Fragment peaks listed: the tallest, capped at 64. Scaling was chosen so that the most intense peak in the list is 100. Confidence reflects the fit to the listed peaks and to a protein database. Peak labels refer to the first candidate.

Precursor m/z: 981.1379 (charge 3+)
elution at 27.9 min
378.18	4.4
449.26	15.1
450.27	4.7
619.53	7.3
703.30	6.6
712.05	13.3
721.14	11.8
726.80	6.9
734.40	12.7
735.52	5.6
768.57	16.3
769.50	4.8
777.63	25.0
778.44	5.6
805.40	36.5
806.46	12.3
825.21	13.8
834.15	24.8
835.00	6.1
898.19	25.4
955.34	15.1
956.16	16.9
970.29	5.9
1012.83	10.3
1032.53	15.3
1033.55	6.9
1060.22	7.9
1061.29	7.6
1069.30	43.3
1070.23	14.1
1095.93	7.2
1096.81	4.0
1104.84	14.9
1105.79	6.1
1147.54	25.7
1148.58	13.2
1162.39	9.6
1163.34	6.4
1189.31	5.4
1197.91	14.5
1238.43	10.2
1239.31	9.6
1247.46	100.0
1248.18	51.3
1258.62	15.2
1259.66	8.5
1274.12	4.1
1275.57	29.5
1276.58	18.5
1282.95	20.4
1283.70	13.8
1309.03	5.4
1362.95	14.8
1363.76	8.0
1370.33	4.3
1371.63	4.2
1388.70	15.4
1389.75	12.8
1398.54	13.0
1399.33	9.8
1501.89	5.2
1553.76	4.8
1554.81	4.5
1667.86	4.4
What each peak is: 378.18 (y3 +C[Carbamidomethyl]AK), 449.26 (y4 +A), 619.53 (y6 +AV), 734.40 (y7 +D), 805.40 (y8 +A), 1032.53 (y10 +NI), 1147.54 (y11 +D), 1275.57 (y12 +Q), 1388.70 (y13 +L), 1501.89 (y14 +L), 721.14 (b14(2+)), 1553.76 (b15 +L), 777.63 (b15(2+)), 834.15 (b16(2+) +L), 898.19 (b17(2+) +Q), 955.34 (b18(2+) +D), 1012.83 (b19(2+) +N), 1069.30 (b20(2+) +I), 1104.84 (b21(2+) +A), 1162.39 (b22(2+) +D), 1197.91 (b23(2+) +A), 1247.46 (b24(2+) +V), 1282.95 (b25(2+) +A), 1362.95 (b26(2+) +C[Carbamidomethyl]), 1398.54 (b27(2+) +A), 1371.63 (y13-17), 712.05 (b14-18(2+)), 768.57 (b15-18(2+)), 1060.22 (b20-18(2+)), 1258.62 (y23(2+) or y12-17), 450.27 (y4 isotope), 735.52 (y7 isotope), 806.46 (y8 isotope), 1033.55 (y10 isotope), 1148.58 (y11 isotope), 1276.58 (y12 isotope), 1389.75 (y13 isotope)
Top candidate: TPGAVNAC[Carbamidomethyl]HLSC[Propionamide]SALLQDNIADAVAC[Carbamidomethyl]AK
Estimated probability: 60%
Neutral mass: 2940.392 Da

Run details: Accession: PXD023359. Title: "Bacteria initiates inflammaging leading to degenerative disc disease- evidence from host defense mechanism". Taxonomy: Homo sapiens. Sample details: clinical group: degenerated disc. Digestion: trypsin. Spectra from LTQ Orbitrap Velos, fragmentation method CID. Fragment m/z values are accurate only to about 0.5.